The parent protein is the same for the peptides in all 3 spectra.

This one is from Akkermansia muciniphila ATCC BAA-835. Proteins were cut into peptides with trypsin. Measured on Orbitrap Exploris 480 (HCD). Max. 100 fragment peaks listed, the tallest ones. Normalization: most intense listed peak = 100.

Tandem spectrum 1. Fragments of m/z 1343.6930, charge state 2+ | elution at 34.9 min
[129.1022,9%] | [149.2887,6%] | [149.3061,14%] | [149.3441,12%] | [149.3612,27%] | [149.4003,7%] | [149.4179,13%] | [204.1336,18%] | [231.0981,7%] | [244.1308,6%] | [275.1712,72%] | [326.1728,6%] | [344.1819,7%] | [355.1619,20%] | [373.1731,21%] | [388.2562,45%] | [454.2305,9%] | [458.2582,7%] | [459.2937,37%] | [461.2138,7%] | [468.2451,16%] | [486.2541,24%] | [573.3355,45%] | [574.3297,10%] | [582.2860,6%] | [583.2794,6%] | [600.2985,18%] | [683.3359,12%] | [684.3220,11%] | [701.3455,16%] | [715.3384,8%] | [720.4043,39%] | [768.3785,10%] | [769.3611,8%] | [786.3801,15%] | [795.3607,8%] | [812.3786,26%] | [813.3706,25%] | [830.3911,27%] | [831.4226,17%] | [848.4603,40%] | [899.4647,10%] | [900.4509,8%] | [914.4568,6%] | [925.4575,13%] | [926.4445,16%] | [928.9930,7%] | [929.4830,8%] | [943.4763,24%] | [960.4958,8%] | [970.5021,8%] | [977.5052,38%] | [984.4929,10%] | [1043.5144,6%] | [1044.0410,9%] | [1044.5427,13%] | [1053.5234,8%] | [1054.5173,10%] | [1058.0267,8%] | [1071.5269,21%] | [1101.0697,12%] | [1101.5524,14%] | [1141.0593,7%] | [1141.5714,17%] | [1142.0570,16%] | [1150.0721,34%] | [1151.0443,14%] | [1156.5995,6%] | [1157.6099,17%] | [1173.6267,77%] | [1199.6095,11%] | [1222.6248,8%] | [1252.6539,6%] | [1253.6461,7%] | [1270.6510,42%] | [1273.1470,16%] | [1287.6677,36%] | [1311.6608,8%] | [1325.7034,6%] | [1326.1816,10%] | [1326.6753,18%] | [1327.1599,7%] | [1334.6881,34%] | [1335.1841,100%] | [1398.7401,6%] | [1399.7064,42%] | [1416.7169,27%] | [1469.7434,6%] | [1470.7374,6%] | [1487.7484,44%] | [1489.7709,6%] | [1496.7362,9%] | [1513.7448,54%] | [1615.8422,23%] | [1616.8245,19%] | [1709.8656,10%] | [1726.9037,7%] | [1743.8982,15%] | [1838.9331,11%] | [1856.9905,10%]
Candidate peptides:
1. AATELNTELQKAENPVEQFNAIAGK [99%]
Marked peaks: 129.10 -> y1-H2O | 204.13 -> y2 | 231.10 -> internal TE | 244.13 -> b3 | 275.17 -> y3 | 326.17 -> internal PVE | 344.18 -> internal TEL | 355.16 -> b4-H2O | 373.17 -> b4 | 388.26 -> y4 | 454.23 -> internal PVEQ | 458.26 -> a5 | 459.29 -> y5 | 461.21 -> internal QFNA | 468.25 -> b5-H2O | 486.25 -> b5 | 573.34 -> y6 | 582.29 -> b6-H2O | 583.28 -> b6-NH3 | 600.30 -> b6 | 683.34 -> b7-H2O | 684.32 -> b7-NH3 | 701.35 -> b7 | 715.34 -> internal PVEQFN | 720.40 -> y7 | 812.38 -> b8-H2O | 813.37 -> b8-NH3 | 830.39 -> b8 | 831.42 -> y8-NH3 | 848.46 -> y8 | 925.46 -> b9-H2O | 926.44 -> b9-NH3 | 928.99 -> y17++ | 943.48 -> b9 | 977.51 -> y9 | 1044.04 -> y19++ | 1044.54 -> y19++ isotope | 1053.52 -> b10-H2O | 1054.52 -> b10-NH3 | 1071.53 -> b10 | 1101.07 -> y20++ | 1141.06 -> b21-H2O++ | 1150.07 -> b21++ | 1156.60 -> y11-NH3 | 1157.61 -> y21++ | 1173.63 -> y11 | 1199.61 -> b11 | 1252.65 -> b12-H2O | 1253.65 -> b12-NH3 | 1270.65 -> b12 | 1287.67 -> y12 | 1334.69 -> prec-H2O++ | 1335.18 -> prec-NH3++ | 1399.71 -> b13 | 1416.72 -> y13 | 1469.74 -> y14-H2O | 1470.74 -> y14-NH3 | 1487.75 -> y14 | 1496.74 -> b14-NH3 | 1513.74 -> b14 | 1615.84 -> y15 | 1709.87 -> b16 | 1726.90 -> y16-NH3 | 1743.90 -> y16 | 1838.93 -> b17 | 1856.99 -> y17

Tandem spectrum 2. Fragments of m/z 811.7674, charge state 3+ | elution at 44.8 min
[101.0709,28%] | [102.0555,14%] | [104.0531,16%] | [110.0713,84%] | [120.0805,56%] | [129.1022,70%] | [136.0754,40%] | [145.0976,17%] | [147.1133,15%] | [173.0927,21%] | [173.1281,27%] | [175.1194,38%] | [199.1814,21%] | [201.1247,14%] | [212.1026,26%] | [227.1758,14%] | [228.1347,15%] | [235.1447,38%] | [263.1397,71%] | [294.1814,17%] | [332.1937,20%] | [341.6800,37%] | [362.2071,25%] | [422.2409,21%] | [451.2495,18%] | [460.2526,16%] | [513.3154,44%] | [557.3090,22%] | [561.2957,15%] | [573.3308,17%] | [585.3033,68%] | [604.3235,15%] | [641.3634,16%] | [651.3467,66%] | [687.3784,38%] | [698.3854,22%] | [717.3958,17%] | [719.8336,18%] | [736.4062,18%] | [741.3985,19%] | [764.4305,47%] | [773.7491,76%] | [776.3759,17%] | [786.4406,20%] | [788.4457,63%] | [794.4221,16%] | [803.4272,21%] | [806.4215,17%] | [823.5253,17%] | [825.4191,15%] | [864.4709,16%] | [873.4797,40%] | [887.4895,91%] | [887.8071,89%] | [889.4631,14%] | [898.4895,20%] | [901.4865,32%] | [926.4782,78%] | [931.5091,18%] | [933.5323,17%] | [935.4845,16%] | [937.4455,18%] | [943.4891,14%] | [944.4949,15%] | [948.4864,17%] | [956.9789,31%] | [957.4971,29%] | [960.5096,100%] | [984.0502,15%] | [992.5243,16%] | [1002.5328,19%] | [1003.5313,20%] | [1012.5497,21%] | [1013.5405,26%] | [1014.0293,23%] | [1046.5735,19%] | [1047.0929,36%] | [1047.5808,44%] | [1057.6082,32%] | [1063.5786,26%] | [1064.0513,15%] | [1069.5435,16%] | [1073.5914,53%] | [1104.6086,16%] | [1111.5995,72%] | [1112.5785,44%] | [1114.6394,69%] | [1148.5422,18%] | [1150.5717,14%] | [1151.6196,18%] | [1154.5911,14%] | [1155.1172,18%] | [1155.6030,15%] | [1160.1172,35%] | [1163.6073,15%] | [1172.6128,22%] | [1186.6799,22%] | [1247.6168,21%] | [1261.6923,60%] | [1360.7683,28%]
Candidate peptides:
1. TASYGPFVNPNVLLSSVNLQNAK [99%]
Marked peaks: 101.07 -> imm. Q | 120.08 -> imm. F | 129.10 -> y1-H2O | 136.08 -> imm. Y | 145.10 -> a2 | 147.11 -> y1 | 173.09 -> b2 | 201.12 -> y2-NH3 | 332.19 -> y3 | 460.25 -> y4 | 573.33 -> y5 | 687.38 -> y6 | 786.44 -> y7 | 873.48 -> y8 | 937.45 -> b9 | 943.49 -> y9-NH3 | 944.49 -> y9-NH3 isotope | 960.51 -> y9 | 1073.59 -> y10 | 1148.54 -> b11 | 1186.68 -> y11 | 1247.62 -> b12
Another precursor seems to contribute: YVVFGGLVFQPIQR (2+, m/z 811.96): 175.12 -> y1 | 263.14 -> b2 | 362.21 -> b3 | 513.32 -> y4 | 736.41 -> b7 | 788.45 -> y6 | 1114.64 -> y10 | 1360.77 -> y12

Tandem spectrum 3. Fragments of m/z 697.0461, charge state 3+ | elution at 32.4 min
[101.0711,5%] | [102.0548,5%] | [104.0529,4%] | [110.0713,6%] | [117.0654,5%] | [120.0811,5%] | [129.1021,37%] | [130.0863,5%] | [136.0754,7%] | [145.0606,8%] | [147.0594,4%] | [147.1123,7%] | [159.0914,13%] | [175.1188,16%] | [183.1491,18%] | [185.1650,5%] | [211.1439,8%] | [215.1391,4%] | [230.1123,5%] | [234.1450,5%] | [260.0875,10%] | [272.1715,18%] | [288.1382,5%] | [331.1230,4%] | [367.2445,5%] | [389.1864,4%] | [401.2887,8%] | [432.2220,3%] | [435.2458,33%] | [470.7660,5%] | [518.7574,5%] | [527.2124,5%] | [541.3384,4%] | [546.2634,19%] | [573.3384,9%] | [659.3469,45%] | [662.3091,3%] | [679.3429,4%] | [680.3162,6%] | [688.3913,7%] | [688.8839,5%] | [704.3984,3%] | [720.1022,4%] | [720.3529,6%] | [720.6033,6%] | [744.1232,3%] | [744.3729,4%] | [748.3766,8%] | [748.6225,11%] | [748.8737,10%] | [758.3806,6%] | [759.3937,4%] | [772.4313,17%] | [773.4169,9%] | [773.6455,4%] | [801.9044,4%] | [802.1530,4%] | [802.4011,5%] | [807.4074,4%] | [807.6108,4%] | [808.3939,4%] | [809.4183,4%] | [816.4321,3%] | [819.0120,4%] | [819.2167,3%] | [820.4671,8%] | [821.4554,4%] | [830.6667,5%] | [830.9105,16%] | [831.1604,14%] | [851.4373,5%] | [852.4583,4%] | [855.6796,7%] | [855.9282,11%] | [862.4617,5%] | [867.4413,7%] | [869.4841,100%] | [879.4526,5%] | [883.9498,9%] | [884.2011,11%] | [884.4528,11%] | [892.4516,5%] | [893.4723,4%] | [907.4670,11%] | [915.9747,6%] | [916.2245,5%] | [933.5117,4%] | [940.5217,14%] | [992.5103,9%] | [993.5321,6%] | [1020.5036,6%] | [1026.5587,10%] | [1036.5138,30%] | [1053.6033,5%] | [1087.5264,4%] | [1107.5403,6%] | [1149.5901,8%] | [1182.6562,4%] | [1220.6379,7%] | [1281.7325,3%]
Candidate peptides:
1. ACITQYKVEIAPILNQER [99%]
Marked peaks: 101.07 -> imm. Q | 102.05 -> imm. E | 136.08 -> imm. Y | 147.06 -> a2 | 175.12 -> y1 | 183.15 -> internal PI-CO | 211.14 -> internal PI | 215.14 -> internal IT | 230.11 -> internal TQ | 288.14 -> b3 | 389.19 -> b4 | 432.22 -> y3 | 435.25 -> y7++ | 470.77 -> y8++ | 518.76 -> b9++ | 546.26 -> y4 | 659.35 -> y5 | 680.32 -> b6 | 772.43 -> y6 | 808.39 -> b7 | 852.46 -> y7-NH3 | 869.48 -> y7 | 893.47 -> b16++ | 907.47 -> b8 | 940.52 -> y8 | 1036.51 -> b9 | 1053.60 -> y9 | 1149.59 -> b10 | 1182.66 -> y10 | 1220.64 -> b11 | 1281.73 -> y11

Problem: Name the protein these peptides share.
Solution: Uncharacterized protein (Amuc_1599, B2ULN2).

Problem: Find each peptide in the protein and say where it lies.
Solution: AATELNTELQKAENPVEQFNAIAGK (429-453), TASYGPFVNPNVLLSSVNLQNAK (458-480), ACITQYKVEIAPILNQER (574-591).

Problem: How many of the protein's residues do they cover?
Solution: Covered: 66 of 591 residues = 11%.